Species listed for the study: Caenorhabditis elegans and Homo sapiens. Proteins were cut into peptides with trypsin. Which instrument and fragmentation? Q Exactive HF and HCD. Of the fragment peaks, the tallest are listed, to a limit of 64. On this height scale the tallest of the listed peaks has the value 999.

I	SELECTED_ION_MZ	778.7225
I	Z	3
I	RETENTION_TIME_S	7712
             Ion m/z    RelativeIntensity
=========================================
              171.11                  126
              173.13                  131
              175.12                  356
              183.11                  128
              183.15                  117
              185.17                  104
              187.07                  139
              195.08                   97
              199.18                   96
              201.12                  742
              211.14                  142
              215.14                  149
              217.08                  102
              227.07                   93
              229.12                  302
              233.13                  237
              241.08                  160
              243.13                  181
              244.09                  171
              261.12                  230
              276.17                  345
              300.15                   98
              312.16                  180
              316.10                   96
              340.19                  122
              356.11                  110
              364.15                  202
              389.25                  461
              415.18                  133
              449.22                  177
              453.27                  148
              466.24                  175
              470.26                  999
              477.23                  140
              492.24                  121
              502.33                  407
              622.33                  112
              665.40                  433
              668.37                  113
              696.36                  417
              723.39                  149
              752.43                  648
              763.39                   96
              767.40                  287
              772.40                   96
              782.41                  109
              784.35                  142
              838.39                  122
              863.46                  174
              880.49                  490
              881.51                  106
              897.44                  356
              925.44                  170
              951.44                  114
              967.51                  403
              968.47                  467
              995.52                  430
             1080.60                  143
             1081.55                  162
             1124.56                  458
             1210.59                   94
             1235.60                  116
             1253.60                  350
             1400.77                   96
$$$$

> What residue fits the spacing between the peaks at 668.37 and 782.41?
The gap equals 114.04 and corresponds to asparagine (N), which has a residue mass of 114.04.

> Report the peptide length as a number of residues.
Its length is 20 residues.

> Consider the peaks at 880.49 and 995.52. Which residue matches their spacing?
Delta = 115.03; match: aspartate (D) (residue mass 115.03).

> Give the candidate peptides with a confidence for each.
LPLESQNDALEEDQSYIITR - 99%

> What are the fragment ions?
175.12  y1
276.17  y2
389.25  y3
502.33  y4
665.40  y5
752.43  y6
880.49  y7
995.52  y8
1124.56  y9
1253.60  y10
211.14  b2
453.27  b4
668.37  b6
782.41  b7
897.44  b8
968.47  b9
1081.55  b10
1210.59  b11
863.46  y7-NH3
1235.60  y10-H2O
951.44  b9-NH3
183.15  a2
187.07  internal DA
215.14  internal IT
217.08  internal ES
243.13  internal LE
244.09  internal DQ
300.15  internal DAL
340.19  internal PLE

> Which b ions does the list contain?
b2, b4, b6, b7, b8, b9, b10 and b11.

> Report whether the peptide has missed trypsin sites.
Count: 0.